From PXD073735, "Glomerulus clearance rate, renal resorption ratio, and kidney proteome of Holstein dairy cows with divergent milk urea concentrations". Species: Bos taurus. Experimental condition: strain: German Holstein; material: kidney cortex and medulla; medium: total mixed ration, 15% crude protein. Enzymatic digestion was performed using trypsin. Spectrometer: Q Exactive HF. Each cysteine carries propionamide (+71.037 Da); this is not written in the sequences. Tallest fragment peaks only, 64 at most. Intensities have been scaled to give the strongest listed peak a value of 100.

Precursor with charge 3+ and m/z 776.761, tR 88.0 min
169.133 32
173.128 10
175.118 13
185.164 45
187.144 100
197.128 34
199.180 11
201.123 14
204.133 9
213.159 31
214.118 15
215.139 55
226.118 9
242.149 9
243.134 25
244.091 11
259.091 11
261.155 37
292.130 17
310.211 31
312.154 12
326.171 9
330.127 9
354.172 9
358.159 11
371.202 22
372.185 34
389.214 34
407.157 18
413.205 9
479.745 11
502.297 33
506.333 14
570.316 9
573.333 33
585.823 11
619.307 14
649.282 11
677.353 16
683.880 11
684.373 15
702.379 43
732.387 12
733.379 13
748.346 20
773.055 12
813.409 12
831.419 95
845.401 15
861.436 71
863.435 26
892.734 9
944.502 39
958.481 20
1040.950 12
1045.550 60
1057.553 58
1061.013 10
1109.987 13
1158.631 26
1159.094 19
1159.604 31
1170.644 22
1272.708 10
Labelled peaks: 169.133: internal-PV-CO, 185.164: a2+, 187.144: internal-LT-CO, 197.128: internal-PV, 213.159: b2+, 215.139: internal-LT, 242.149: internal-IQ, 243.134: internal-LE, 244.091: internal-QD, 259.091: internal-EE, 261.155: y2+, 292.130: internal-YQ, 310.211: internal-PVI, 326.171: internal-EPV, 330.127: internal-EEA, 358.159: internal-DLE, 371.202: y3-H2O+, 372.185: y3-NH3+, 389.214: y3+, 407.157: internal-YQD, 502.297: y4+, 573.333: y5+, 619.307: b5+, 684.373: y6-H2O+, 702.379: y6+, 732.387: b6+, 813.409: y7-H2O+, 831.419: y7+, 861.436: b7+, 944.502: y8+, 958.481: b8+, 1045.550: y9+, 1057.553: b9+, 1158.631: y10+, 1170.644: b10+
Best hit: IVYQDLEPVILTIEEAIQNK [99%]
Mods: none; Molecular formula: C106H174N24O34; Calculated mass: 2327.2624 Da; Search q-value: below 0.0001; Precursor neutral mass: 2327.261 Da; Stretches of unproven order: I1-V2, Y3-D5, N19-K20